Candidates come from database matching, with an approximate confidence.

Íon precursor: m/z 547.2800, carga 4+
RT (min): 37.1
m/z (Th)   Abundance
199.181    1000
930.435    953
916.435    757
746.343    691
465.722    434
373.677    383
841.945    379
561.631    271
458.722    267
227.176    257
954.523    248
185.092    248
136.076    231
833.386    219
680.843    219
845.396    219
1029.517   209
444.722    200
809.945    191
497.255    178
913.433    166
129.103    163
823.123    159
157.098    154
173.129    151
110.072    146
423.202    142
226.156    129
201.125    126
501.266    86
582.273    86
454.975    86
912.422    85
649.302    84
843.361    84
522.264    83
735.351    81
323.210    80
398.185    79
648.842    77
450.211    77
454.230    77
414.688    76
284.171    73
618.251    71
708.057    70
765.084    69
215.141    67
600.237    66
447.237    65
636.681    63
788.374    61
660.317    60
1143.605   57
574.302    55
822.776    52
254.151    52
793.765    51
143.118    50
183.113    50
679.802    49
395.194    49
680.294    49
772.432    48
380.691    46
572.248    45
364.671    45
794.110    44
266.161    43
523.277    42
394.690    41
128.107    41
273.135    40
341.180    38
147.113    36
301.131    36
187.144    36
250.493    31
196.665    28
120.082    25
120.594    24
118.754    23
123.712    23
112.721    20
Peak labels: 147.113 = y1 +K | 284.171 = y2 +H | 447.237 = y3 +Y | 649.302 = y5 +SD | 746.343 = y6 +P | 373.677 = y6^2 | 833.386 = y7 +S | 930.435 = y8 +P | 465.722 = y8^2 | 522.264 = y9^2 +L | 227.176 = b2 +LL | 129.103 = y1-H2O | 266.161 = y2-H2O | 364.671 = y6-H2O^2 | 912.422 = y8-H2O | 199.181 = a2 | 398.185 = internal PYH | 497.255 = internal PYHV | 660.317 = internal PYHVY | 788.374 = internal PYHVYQ | 110.072 = imm(H) | 136.076 = imm(Y) | 913.433 = y8-H2O isotope
Match: LLPYHVYQGALPSPSDYHK at M+1 (confidence 75%) / LLPYHVYQ(+0.98)GALPSPSDYHK (confidence 10%)
Precursor neutral mass: 2185.091 Da (M+1 peak)

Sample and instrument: Taxonomy: Homo sapiens. enzyme=trypsin. The method of fragmentation was HCD.